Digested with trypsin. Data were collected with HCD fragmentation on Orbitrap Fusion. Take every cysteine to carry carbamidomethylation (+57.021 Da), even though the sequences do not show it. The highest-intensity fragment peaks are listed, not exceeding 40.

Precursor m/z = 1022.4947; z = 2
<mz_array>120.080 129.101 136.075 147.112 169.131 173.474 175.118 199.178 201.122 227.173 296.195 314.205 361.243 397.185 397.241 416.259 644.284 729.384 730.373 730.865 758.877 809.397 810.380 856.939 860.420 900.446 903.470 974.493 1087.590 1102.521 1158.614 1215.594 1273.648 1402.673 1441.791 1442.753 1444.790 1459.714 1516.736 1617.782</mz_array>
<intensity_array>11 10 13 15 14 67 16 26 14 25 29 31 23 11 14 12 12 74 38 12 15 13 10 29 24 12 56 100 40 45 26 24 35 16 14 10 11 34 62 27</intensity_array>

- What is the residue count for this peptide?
  Peptide length = 18 residues.

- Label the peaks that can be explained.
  {"y6": 729.384, "y13": 1516.736, "y9": 1102.521, "y12++": 730.373, "y12": 1459.714, "y15++": 856.939, "y10": 1215.594, "y7": 860.420, "y1": 175.118, "y13++": 758.877, "y3": 416.259, "y16++": 900.446, "Imm-F": 120.080}

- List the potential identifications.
  EDSPVGPFLQNMPSEQIR (very high)
Looks chimeric with: LLSLTNEDALAGNEELTIK (2+, m/z 1022.54): y1 147.112, b2 227.173, b3 314.205, y3 361.243, y8 903.470, y10 1087.590, y12 1273.648, y15 1617.782